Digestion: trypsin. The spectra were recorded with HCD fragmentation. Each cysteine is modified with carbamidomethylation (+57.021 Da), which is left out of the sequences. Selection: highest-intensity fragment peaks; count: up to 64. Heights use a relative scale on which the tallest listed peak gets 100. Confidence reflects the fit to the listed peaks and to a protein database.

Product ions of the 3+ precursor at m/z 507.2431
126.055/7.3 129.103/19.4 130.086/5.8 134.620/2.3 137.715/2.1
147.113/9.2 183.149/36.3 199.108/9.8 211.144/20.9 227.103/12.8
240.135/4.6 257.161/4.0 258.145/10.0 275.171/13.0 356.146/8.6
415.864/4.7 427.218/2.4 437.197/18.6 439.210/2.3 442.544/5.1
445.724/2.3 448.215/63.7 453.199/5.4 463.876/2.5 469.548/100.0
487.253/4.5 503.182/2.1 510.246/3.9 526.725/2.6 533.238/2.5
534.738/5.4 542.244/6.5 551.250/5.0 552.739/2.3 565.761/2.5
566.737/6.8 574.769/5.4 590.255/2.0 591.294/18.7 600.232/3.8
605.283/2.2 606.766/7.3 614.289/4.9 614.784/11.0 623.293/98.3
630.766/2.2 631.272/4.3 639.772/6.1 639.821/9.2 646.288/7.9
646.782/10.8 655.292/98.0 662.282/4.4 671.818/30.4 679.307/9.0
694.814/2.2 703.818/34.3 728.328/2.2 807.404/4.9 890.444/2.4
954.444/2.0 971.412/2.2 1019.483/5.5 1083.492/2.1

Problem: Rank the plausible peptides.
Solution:
1) IPPEEM[Oxidation]KQM[Oxidation]EQK, 0.99

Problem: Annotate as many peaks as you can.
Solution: {"y1": 147.113, "y2": 275.171, "y4": 551.250, "y5": 679.307, "y6": 807.404, "y7": 954.444, "y8²⁺": 542.244, "y9²⁺": 606.766, "y10²⁺": 655.292, "y10³⁺": 437.197, "y11²⁺": 703.818, "y11³⁺": 469.548, "b2": 211.144, "y1-H2O": 129.103, "y1-NH3": 130.086, "y2-H2O": 257.161, "y2-NH3": 258.145, "y4-CH4SO": 487.253, "y4-H2O": 533.238, "y5-NH3": 662.282, "y7-CH4SO": 890.444, "y8-CH4SO": 1019.483, "y8-CH4SO²⁺": 510.246, "y9-CH4SO²⁺": 574.769, "y10-CH4SO²⁺": 623.293, "y10-H2O²⁺": 646.288, "y10-NH3²⁺": 646.782, "y11-CH4SO²⁺": 671.818, "y11-H2O²⁺": 694.814, "a2": 183.149, "internal PEE": 356.146, "internal PPEE": 453.199, "internal PEEM[Oxidation]": 503.182, "internal PPEEM[Oxidation]": 600.232, "internal PEEM[Oxidation]K": 631.272, "internal PPEEM[Oxidation]K": 728.328}